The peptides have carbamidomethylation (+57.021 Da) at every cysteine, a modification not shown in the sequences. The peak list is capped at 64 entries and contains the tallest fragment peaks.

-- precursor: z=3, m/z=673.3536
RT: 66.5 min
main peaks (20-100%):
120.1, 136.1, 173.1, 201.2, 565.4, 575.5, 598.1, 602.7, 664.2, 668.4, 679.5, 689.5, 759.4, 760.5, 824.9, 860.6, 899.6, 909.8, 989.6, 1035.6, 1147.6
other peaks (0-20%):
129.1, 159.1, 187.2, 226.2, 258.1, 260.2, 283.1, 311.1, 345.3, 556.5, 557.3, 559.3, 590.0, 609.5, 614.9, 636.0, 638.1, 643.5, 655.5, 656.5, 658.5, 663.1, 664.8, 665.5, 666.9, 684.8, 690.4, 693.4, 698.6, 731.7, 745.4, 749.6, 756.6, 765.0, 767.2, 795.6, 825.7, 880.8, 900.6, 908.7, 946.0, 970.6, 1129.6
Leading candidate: EAGLDVSPAHAAPLPQAFAR
Match confidence: very likely
Alternative assignments: none close
Modifications: none
Chemical formula: C90H140N26O27
Calculated monoisotopic mass: 2017.0381 Da
Explained intensity: 30%
Order not fixed by the main ion series: E1-A2, L4-D5, V6-A9, H10-A11, P13-L14, P15-R20
Peak identities: 173.1 is a2 | 899.6 is y8 | 120.1 is immonium F | 689.5 is y6 | 201.2 is b2 | 909.8 is y18²⁺ | 575.5 is y5-NH3 | 665.5 is b14²⁺ | 345.3 is y6²⁺ | 900.6 is y8 iso1 | 767.2 is y15²⁺ | 258.1 is b3 | 970.6 is y9 | 590.0 is y11²⁺ | 690.4 is y6 iso1

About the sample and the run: This sample is of Toxoplasma gondii origin. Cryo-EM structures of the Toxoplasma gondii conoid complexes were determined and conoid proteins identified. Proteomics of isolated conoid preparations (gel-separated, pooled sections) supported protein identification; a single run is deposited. Protease: trypsin. The data come from Orbitrap Eclipse. The fragment scans are low resolution (about ±0.5 m/z).